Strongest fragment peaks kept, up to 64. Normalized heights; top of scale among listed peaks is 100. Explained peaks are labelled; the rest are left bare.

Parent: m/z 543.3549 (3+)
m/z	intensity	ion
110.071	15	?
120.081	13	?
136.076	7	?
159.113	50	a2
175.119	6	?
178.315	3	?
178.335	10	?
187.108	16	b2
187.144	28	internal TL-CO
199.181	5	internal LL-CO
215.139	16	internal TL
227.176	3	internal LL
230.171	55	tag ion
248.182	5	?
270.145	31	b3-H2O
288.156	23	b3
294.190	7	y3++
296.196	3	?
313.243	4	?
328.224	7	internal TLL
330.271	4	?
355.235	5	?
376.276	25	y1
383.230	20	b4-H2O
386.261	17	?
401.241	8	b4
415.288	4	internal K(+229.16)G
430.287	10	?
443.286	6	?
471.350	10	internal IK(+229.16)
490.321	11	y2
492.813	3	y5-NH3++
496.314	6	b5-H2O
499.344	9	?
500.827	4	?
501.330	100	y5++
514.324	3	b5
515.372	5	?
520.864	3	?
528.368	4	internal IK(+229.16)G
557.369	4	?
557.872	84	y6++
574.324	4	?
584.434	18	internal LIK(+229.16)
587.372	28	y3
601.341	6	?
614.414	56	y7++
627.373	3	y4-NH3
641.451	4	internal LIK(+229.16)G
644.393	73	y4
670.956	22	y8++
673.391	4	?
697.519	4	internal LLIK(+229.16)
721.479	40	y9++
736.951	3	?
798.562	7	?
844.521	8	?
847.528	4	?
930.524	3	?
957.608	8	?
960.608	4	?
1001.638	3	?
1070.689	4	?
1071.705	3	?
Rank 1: SVTLLIK(+229.16)GPNK(+229.16) [0.99]
Monoisotopic mass: 1627.0438 Da; Organism: Homo sapiens; Observed mass: 1627.043 Da

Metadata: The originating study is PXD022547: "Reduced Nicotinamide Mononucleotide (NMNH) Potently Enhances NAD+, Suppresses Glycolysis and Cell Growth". The sample was obtained from Homo sapiens. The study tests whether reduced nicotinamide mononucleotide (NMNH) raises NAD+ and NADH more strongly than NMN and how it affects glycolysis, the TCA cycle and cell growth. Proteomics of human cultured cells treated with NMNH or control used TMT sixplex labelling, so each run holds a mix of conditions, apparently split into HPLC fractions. Conditions of this sample: material: cultured cells. Digestion: trypsin. Spectra were acquired by HCD fragmentation; the instrument was Orbitrap Fusion Lumos.